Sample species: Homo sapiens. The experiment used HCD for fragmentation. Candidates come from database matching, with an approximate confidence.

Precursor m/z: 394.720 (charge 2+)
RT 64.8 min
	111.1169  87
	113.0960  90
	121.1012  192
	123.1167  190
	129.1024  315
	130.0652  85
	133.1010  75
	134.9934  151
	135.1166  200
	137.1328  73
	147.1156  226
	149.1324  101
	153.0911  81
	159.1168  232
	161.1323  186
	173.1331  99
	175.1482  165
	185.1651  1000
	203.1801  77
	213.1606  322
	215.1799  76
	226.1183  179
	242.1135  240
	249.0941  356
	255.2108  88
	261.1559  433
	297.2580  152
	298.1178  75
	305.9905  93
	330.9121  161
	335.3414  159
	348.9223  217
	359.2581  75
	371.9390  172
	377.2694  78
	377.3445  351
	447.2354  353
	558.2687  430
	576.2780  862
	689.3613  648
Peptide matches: {"VLEWNK": "very high, 99%"}
Peak assignments: y1-H2O at 129.1024; y1 at 147.1156; a2 at 185.1651; b2 at 213.1606; y2 at 261.1559; y3 at 447.2354; y4-H2O at 558.2687; y4 at 576.2780; y5 at 689.3613